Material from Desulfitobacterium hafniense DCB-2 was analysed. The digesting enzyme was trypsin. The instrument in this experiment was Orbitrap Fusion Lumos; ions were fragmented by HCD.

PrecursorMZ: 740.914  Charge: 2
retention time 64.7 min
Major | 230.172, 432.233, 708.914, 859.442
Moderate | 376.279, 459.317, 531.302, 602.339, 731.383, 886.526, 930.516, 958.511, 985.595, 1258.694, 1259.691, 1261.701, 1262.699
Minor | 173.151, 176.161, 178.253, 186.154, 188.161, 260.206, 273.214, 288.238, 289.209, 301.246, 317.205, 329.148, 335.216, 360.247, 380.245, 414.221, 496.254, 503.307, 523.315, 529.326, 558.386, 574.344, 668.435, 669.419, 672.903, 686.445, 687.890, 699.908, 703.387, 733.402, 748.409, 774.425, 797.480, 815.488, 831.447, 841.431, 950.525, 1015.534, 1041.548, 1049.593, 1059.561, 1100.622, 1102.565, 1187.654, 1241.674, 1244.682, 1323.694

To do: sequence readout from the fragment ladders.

The precursor has m/z 740.914 and charge 2+, which gives a neutral mass of 1479.813 Da.

Reading the y ions from the C-terminus, with water plus a proton (19.018) as the start:
y1 376.279: +357.261 = K(+229.16)
y2 523.315: +147.036 = M(+15.99)
y? 950.525: +427.210 = an unresolved gap
y? 1049.593: +99.068 = V
Taking the last y ion from MH+ leaves 431.23 = a gap that may be A + M, or D + S, after taking off the terminal +229.16 (this step gives no order)

b ladder (N-terminus first), start = proton (1.007):
b1 317.205: +316.198 = S with the terminal +229.16
b2 432.233: +115.028 = D
b3 531.302: +99.069 = V
b4 602.339: +71.037 = A
b5 731.383: +129.044 = E
b6 859.442: +128.059 = Q
b7 958.511: +99.069 = V
The gap from the last b ion to the whole peptide (MH+, less water) is 504.30, which corresponds to a gap that may be K(+229.16) + M(+15.99) (this step gives no order)

It matches [TMT6plex]-SDVAEQVM[Oxidation]K[TMT6plex], which is 1479.801 Da by calculation.

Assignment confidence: 99%
Interpreted peaks: y1 = 376.279, y2 = 523.315, y6 = 950.525, y7 = 1049.593, b1 = 317.205, b2 = 432.233, b3 = 531.302, b4 = 602.339, b5 = 731.383, b6 = 859.442, b7 = 958.511, y2-CH4SO = 459.317, y3-CH4SO = 558.386, y4-CH4SO = 686.445, y5-CH4SO = 815.488, y6-CH4SO = 886.526, y7-CH4SO = 985.595, y8-CH4SO = 1100.622, b2-H2O = 414.221, b6-H2O = 841.431, b8-CH4SO = 1041.548, a1 = 289.209, a3 = 503.307, a4 = 574.344, a5 = 703.387, a6 = 831.447, a7 = 930.516, prec-CH4SO 2+ = 708.914, internal-AEQ = 329.148, whole tag = 230.172